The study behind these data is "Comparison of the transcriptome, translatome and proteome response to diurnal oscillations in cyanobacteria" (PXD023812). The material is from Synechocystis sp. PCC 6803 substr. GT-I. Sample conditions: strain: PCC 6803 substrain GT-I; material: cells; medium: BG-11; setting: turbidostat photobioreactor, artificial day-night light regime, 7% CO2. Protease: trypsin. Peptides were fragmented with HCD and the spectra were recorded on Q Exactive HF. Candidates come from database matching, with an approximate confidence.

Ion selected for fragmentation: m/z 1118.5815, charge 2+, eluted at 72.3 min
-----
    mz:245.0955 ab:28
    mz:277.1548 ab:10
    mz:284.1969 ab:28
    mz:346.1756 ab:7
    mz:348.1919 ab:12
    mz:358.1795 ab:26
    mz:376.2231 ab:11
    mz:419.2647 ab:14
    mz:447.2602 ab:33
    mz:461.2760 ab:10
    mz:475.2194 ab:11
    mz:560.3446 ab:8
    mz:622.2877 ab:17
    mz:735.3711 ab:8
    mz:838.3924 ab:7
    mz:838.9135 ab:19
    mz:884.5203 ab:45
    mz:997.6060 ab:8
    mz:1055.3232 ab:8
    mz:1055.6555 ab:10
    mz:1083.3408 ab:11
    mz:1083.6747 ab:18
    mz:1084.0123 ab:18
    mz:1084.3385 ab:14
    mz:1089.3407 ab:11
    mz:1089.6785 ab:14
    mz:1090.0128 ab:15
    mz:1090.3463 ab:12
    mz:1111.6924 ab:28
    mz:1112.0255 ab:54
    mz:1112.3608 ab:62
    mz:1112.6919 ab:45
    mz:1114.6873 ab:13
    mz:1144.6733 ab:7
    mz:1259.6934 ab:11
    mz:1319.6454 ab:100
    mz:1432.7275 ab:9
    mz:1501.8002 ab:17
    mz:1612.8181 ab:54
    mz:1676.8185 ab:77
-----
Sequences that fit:
* VAIYLPM(ox)IPEAAITMLAC(cam)SR (prob. 90%)
Elemental formula: C99H166N24O28S3
Intensity explained: 43%
Bonds covered: 6 of 19
Ions assigned:
-----
    mz:245.0955 ab:28 ion:?
    mz:277.1548 ab:10 ion:?
    mz:284.1969 ab:28 ion:b3
    mz:346.1756 ab:7 ion:?
    mz:348.1919 ab:12 ion:int. AIY
    mz:358.1795 ab:26 ion:int. LPM(ox)
    mz:376.2231 ab:11 ion:?
    mz:419.2647 ab:14 ion:a4
    mz:447.2602 ab:33 ion:b4
    mz:461.2760 ab:10 ion:int. AIYL
    mz:475.2194 ab:11 ion:?
    mz:560.3446 ab:8 ion:b5
    mz:622.2877 ab:17 ion:?
    mz:735.3711 ab:8 ion:?
    mz:838.3924 ab:7 ion:y7
    mz:838.9135 ab:19 ion:y15^2+
    mz:884.5203 ab:45 ion:?
    mz:997.6060 ab:8 ion:?
    mz:1055.3232 ab:8 ion:?
    mz:1055.6555 ab:10 ion:?
    mz:1083.3408 ab:11 ion:?
    mz:1083.6747 ab:18 ion:?
    mz:1084.0123 ab:18 ion:?
    mz:1084.3385 ab:14 ion:?
    mz:1089.3407 ab:11 ion:?
    mz:1089.6785 ab:14 ion:?
    mz:1090.0128 ab:15 ion:?
    mz:1090.3463 ab:12 ion:?
    mz:1111.6924 ab:28 ion:?
    mz:1112.0255 ab:54 ion:?
    mz:1112.3608 ab:62 ion:?
    mz:1112.6919 ab:45 ion:?
    mz:1114.6873 ab:13 ion:?
    mz:1144.6733 ab:7 ion:?
    mz:1259.6934 ab:11 ion:?
    mz:1319.6454 ab:100 ion:y12
    mz:1432.7275 ab:9 ion:y13
    mz:1501.8002 ab:17 ion:?
    mz:1612.8181 ab:54 ion:y15-CH4SO
    mz:1676.8185 ab:77 ion:y15
-----